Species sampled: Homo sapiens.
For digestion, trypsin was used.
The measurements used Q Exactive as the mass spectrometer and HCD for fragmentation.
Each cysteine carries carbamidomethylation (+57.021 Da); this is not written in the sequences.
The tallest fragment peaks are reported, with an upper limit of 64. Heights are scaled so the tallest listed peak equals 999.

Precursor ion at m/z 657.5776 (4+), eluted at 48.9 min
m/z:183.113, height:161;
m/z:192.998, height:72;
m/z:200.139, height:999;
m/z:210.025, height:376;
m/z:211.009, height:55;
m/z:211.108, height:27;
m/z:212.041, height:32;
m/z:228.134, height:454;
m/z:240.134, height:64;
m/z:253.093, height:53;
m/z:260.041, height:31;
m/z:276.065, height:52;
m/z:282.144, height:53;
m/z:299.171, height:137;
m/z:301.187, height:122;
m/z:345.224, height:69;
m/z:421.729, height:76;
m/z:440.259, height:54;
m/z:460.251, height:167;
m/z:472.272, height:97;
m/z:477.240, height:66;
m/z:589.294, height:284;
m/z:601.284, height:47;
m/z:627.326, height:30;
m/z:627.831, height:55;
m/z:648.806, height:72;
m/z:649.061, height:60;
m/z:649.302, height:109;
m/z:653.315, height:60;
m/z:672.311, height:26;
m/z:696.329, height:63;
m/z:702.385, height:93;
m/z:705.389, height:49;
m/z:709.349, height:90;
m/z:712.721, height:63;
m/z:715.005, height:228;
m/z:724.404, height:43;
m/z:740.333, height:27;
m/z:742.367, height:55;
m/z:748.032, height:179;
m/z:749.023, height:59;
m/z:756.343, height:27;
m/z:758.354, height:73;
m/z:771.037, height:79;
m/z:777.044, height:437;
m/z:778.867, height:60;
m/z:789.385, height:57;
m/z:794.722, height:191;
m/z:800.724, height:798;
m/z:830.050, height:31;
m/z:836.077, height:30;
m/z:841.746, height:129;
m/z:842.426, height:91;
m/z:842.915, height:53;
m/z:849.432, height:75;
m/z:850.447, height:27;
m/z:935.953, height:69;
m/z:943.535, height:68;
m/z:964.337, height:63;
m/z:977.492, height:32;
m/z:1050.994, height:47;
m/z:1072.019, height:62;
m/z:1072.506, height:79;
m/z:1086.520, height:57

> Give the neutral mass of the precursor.
From (m/z − 1.00728) × 4 we get 2626.281 Da.

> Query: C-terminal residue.
K = lysine.

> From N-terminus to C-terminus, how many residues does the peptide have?
23 amino acid residues.

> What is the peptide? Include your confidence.
NLASVGSQWKDQNIEDHFEKPGK - 99%

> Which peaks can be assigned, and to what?
301.187 -> y3 +PGK, 705.389 -> y6 +FEK, 421.729 -> y7++ +H, 1086.520 -> y9 +ED, 778.867 -> y13++, 842.915 -> y14++ +K, 935.953 -> y15++ +W, 1072.019 -> y18++ +GSQ, 715.005 -> y18+++, 748.032 -> y19+++ +V, 777.044 -> y20+++ +S, 800.724 -> y21+++ +A, 228.134 -> b2 +NL, 299.171 -> b3 +A, 648.806 -> y11-NH3++, 211.108 -> b2-NH3, 282.144 -> b3-NH3, 200.139 -> a2, 653.315 -> precursor-NH3++++, 253.093 -> int DH

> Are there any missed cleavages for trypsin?
missed=1; after K10.